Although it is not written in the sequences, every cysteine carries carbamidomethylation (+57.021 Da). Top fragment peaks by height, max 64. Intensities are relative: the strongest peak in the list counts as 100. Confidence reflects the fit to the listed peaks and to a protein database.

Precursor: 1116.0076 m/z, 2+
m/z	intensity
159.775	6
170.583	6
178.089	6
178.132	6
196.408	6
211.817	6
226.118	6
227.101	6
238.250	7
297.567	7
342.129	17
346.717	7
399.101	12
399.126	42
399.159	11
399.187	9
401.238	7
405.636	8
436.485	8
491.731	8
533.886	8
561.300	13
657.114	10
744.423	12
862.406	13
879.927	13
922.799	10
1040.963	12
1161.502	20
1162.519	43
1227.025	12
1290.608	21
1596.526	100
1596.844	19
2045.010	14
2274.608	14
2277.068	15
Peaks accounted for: 561.300 y(4); 862.406 y(6); 1161.502 y(9); 879.927 y(14) 2+
Assignment: EIDDPEDKKPSDWDEREK [0.60]
Precursor neutral mass: 2230.001 Da

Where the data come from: Biological source: Schistosoma mansoni. Sample details: material: esophageal fragment of adult worm; time: adult, 45 days after mouse infection. Cleaved with trypsin. Instrument for these spectra: Q Exactive HF.